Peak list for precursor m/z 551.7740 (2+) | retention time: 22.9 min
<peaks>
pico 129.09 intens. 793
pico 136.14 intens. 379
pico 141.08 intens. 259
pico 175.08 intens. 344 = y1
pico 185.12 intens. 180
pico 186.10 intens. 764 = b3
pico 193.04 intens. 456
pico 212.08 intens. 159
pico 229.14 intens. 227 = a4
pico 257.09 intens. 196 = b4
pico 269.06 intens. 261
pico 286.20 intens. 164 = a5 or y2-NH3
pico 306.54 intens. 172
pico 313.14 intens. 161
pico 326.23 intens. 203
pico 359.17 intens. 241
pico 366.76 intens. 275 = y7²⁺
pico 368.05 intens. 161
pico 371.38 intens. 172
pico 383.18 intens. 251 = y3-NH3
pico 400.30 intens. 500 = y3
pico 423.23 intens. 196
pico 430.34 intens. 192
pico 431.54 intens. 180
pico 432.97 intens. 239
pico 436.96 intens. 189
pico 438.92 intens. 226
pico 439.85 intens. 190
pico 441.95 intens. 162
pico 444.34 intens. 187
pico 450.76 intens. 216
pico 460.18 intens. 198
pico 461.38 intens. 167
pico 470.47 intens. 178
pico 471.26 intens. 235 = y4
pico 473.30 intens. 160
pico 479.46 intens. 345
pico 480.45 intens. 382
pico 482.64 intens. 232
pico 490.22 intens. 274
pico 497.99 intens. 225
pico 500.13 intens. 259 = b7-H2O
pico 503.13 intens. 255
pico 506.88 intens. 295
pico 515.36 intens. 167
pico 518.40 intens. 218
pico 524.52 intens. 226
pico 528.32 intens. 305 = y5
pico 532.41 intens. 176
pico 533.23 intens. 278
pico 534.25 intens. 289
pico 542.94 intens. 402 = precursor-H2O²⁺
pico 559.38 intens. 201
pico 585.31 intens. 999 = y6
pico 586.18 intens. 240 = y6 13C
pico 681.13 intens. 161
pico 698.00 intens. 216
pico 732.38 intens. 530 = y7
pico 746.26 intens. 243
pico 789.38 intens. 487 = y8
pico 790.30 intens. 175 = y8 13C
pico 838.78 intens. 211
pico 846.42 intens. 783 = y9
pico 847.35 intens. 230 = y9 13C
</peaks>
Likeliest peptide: GGAAGGFGGAPQR - secure
Molecular formula: C46H71N17O15
Theoretical neutral mass: 1101.5316 Da
Neutral mass: 1101.533 Da

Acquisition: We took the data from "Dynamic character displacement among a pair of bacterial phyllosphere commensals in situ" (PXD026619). The study covers Rhizobium sp. Leaf68 and Sphingomonas sp. Leaf257. Protein cleavage by trypsin. Recorded with HCD fragmentation (instrument: Orbitrap Fusion). Low-resolution MS/MS; allow 0.5 m/z on fragment masses.